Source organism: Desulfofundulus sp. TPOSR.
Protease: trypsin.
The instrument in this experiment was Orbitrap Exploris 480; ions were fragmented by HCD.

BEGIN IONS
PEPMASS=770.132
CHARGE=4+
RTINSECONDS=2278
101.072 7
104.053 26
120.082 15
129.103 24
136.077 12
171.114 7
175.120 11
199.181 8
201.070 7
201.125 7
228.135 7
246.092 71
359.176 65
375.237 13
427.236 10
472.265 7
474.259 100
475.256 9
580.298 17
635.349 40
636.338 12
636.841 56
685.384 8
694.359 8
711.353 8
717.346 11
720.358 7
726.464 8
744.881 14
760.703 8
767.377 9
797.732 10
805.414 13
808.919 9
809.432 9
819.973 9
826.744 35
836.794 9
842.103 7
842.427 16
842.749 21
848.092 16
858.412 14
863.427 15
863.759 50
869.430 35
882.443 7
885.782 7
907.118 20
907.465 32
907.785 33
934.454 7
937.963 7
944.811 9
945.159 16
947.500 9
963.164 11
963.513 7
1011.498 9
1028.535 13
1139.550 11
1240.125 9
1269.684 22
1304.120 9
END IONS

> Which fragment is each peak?
101.072 = Imm-Q | 104.053 = Imm-M | 120.082 = Imm-F | 175.120 = y1 | 201.125 = SL internal | 228.135 = NL internal | 246.092 = b2 | 359.176 = b3 | 375.237 = y3 | 472.265 = b4 | 474.259 = y8^2 | 580.298 = y10^2 | 636.841 = y11^2 | 694.359 = y12^2 | 744.881 = y13^2 | 797.732 = y20^3 | 808.919 = y14^2 | 826.744 = y21^3 | 863.427 = b22^3 | 869.430 = y22^3 | 882.443 = y15^2 | 907.118 = y23^3 | 937.963 = y16-NH3^2 | 944.811 = y24^3 | 947.500 = y8 | 1139.550 = b19^2

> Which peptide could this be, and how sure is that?
  MNLIQSLEQEQM(ox)KTDIPDFRPGDTVR (0.99)

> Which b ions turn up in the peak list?
b2, b3, b4, b19 and b22.

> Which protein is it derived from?
Large ribosomal subunit protein bL19 (rplS, A0A1M6KV44, Desulfofundulus thermosubterraneus), residues 1 to 26.

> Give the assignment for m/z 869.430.
m/z 869.430 is y22^3: the last 22 residues (QSLEQEQMKTDIPDFRPGDTVR), charge 3+.